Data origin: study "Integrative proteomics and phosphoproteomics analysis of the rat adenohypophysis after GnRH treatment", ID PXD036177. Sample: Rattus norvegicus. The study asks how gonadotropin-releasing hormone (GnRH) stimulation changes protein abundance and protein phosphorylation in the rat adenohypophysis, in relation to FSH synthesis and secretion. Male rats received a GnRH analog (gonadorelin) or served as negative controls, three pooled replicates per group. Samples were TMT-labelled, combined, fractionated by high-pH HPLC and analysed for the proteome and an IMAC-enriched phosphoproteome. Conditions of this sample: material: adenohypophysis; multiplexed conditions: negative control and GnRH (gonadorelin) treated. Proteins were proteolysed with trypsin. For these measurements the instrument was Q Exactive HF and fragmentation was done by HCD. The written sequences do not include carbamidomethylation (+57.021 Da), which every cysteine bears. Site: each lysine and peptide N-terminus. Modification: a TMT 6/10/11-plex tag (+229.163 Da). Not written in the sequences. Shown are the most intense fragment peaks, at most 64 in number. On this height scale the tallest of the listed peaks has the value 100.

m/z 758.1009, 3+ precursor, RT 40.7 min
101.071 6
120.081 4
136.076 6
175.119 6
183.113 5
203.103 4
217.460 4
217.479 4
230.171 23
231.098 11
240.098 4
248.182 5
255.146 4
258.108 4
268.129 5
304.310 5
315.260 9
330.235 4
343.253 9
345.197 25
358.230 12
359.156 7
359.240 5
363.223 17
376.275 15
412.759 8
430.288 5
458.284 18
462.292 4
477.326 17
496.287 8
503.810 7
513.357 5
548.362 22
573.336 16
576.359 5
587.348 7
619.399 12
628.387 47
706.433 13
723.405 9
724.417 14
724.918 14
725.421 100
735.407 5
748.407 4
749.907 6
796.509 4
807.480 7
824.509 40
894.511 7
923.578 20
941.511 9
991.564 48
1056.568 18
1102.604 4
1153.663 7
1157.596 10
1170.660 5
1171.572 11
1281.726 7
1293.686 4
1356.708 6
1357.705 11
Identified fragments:
376.275: y1 +K
477.326: y2 +T
548.362: y3 +A
619.399: y4 +A
706.433: y5 +S
807.480: y6 +T
894.511: y7 +S
991.564: y8 +P
496.287: y8 2+
343.253: b1 +I
513.357: b3 +AV
628.387: b4 +D
824.509: b6 +PV
923.578: b7 +V
1153.663: b9 +TE
1281.726: b10 +Q
1102.604: y9-NH3
315.260: a1
796.509: a6
359.156: int(TEQ)
101.071: imm. Q
230.171: tag ion
Leading candidate: IAVDPVVTEQPSTSAATK
Confidence: 0.99
Elemental formula: C94[13C]8H172N22[15N]2O33; Theoretical neutral mass: 2271.2728 Da; Mass error: +3.6 ppm; Matched intensity: 44%; Backbone bonds with an ion: 14 of 17; Residues the ladder does not order: A2-V3, P5-V6, T8-E9